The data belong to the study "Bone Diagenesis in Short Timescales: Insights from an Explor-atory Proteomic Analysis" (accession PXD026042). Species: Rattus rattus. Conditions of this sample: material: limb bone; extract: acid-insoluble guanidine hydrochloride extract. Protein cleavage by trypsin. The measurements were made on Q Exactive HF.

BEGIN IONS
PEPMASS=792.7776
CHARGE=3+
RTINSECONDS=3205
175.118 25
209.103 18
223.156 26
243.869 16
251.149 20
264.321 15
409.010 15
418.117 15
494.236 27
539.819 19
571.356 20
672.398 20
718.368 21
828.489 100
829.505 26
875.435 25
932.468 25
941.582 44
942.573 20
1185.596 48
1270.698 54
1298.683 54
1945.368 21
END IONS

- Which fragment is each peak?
  828.489 -> y8; 1298.683 -> b13; 1185.596 -> b12; 941.582 -> y9; 494.236 -> b4; 829.505 -> y17++; 223.156 -> internal LH-CO; 175.118 -> y1; 932.468 -> b9; 875.435 -> b8; 718.368 -> b14++; 571.356 -> y5; 251.149 -> internal LH; 672.398 -> y6; 539.819 -> y10++

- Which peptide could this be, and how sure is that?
  [-17.0265]-QRPEPQGVGPVGLHLGVTPSVLR (0.99)